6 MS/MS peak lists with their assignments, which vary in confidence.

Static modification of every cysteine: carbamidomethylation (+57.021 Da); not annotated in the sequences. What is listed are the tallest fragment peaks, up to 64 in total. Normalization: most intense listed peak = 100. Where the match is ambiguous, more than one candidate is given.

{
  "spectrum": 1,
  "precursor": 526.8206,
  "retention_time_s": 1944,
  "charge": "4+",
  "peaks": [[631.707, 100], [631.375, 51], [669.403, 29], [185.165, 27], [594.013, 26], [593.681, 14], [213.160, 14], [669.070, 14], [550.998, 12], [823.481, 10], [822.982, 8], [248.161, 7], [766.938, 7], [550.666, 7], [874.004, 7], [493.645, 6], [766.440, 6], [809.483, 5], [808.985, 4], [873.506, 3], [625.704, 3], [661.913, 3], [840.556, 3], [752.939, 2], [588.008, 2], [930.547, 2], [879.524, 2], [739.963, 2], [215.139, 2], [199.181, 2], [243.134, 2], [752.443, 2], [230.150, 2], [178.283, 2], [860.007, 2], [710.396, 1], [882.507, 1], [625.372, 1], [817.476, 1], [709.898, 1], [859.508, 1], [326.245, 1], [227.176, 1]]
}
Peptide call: VLLEGNRPATGRPVLLGITK
Probability correct: 90%
Monoisotopic mass: 2103.2528 Da; Neutral mass: 2103.253 Da
Fragment assignments: 185.17 a2 | 213.16 b2 | 230.15 y2-H2O | 248.16 y2 | 326.25 b3 | 493.65 y14^3+ | 550.67 y16^3+ | 551.00 y16^3+ iso1 | 593.68 y17^3+ | 594.01 y17^3+ iso1 | 631.38 y18^3+ | 631.71 y18^3+ iso1 | 661.91 y13^2+ | 669.07 y19^3+ | 669.40 y19^3+ iso1 | 739.96 y14^2+ | 840.56 y8

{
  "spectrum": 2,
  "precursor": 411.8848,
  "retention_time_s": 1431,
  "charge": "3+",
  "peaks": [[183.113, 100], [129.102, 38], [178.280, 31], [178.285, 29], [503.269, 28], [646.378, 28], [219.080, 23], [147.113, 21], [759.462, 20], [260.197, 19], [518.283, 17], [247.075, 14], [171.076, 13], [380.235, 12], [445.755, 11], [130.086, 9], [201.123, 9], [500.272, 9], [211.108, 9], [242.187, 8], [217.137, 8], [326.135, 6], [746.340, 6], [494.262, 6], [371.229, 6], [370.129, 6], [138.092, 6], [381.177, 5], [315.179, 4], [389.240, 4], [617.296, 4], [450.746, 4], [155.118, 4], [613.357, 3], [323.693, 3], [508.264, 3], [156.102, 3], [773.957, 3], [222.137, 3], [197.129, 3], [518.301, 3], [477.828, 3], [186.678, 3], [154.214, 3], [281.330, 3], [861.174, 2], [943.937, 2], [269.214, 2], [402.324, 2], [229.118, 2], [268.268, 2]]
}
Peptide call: EVDMLKEELK
Probability correct: 99%
Monoisotopic mass: 1232.6322 Da; Neutral mass: 1232.633 Da
Fragment assignments: 129.10 y1-H2O | 130.09 y1-NH3 | 147.11 y1 | 201.12 a2 | 211.11 b2-H2O | 229.12 b2 | 242.19 y2-H2O | 260.20 y2 | 315.18 y5-NH3^2+ | 323.69 y5^2+ | 326.14 b3-H2O | 371.23 y3-H2O | 380.24 y6^2+ | 389.24 y3 | 445.76 y7^2+ | 494.26 y8-H2O^2+ | 500.27 y4-H2O | 503.27 y8^2+ | 518.28 y4 | 646.38 y5 | 759.46 y6

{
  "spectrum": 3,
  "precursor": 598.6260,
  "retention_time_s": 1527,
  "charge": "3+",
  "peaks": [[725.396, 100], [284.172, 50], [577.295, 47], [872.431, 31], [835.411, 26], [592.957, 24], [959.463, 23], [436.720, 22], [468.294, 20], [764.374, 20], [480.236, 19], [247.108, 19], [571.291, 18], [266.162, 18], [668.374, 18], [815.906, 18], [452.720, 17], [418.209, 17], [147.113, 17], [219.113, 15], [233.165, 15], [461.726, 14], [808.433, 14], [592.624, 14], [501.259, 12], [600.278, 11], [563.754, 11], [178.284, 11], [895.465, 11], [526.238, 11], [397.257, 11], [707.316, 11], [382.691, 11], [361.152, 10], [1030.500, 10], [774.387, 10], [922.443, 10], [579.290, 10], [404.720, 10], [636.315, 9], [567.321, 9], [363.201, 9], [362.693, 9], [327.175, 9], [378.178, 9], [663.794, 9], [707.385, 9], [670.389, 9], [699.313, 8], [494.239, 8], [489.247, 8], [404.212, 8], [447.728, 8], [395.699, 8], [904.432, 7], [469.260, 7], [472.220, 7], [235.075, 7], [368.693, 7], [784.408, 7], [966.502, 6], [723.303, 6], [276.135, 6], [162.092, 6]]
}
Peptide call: unknown
Neutral mass: 1792.856 Da

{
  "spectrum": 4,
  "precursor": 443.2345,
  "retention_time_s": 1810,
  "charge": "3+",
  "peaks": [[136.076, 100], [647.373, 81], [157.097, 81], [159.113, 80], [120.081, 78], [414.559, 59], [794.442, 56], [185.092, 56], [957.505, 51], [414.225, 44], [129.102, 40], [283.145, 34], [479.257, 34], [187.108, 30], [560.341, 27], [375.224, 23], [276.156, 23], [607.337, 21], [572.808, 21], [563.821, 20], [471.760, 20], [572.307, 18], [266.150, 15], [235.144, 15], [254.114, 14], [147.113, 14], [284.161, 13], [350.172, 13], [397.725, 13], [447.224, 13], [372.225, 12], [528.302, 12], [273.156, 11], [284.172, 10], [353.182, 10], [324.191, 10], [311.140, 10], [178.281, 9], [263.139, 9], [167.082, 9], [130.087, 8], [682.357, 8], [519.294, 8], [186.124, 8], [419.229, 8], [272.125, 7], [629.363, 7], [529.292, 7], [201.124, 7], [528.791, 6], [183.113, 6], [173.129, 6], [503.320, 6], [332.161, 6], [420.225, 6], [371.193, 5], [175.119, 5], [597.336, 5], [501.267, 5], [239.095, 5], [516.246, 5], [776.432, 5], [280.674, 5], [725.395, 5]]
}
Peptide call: K[Acetyl]TFDFSEKVGK
Probability correct: 70%
Not ruled out: [Acetyl]-KTFDFSEKVGK, 10%
The doubt is over which residue is modified.
Neutral mass: 1326.682 Da
Fragment assignments, assuming the first: 120.08 imm. F | 129.10 y1-H2O | 130.09 y1-NH3 | 147.11 y1 | 186.12 y2-H2O | 187.11 y2-NH3 | 280.67 y5^2+ | 324.19 y6^2+ | 332.16 b5-H2O^2+ | 397.73 y7^2+ | 419.23 b3 | 516.25 b4-H2O | 560.34 y5 | 629.36 y6-H2O | 647.37 y6 | 776.43 y7-H2O | 794.44 y7

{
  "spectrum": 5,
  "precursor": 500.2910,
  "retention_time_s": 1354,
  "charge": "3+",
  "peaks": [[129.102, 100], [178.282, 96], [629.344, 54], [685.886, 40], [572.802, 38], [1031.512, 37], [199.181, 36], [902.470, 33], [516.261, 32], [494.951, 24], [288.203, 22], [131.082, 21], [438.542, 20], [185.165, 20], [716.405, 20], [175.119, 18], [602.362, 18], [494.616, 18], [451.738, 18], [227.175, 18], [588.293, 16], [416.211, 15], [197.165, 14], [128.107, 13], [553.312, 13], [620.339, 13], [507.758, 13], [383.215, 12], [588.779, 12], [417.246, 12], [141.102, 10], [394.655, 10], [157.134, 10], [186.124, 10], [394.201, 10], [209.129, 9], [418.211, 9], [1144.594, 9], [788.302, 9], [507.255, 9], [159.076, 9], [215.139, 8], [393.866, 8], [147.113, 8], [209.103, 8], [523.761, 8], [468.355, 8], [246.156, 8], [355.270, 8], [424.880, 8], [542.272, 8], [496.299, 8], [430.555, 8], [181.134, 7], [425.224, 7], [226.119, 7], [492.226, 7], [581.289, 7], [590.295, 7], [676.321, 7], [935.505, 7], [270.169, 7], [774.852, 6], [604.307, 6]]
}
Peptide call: KLLIEGENGKEIR
Probability correct: 99%
Monoisotopic mass: 1497.8515 Da; Neutral mass: 1497.851 Da
Fragment assignments: 175.12 y1 | 209.13 y3^2+ | 288.20 y2 | 355.27 b3 | 417.25 y3 | 451.74 y8^2+ | 468.36 b4 | 494.62 p-NH3^3+ | 494.95 p-NH3^3+ iso1 | 507.26 y9-H2O^2+ | 516.26 y9^2+ | 572.80 y10^2+ | 602.36 y5 | 620.34 y11-H2O^2+ | 629.34 y11^2+ | 685.89 y12^2+ | 716.41 y6 | 902.47 y8 | 1031.51 y9 | 1144.59 y10

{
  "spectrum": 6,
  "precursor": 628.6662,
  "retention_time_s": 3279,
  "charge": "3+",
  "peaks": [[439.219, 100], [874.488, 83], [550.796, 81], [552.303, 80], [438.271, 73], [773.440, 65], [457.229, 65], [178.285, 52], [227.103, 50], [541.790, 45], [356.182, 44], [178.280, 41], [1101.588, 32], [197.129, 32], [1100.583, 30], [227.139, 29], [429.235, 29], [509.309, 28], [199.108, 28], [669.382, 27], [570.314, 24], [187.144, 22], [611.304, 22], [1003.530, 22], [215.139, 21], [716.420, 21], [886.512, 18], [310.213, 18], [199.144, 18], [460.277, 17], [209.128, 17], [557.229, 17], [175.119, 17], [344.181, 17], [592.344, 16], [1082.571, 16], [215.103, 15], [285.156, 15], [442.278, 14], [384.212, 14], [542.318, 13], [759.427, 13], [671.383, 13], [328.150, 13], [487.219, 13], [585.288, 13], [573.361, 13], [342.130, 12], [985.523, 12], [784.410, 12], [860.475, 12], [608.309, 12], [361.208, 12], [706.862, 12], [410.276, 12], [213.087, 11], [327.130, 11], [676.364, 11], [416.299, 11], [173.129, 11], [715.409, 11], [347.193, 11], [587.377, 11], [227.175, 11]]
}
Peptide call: none found
Neutral mass: 1882.977 Da

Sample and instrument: Digestion was done with trypsin. Source instrument: Orbitrap Fusion Lumos.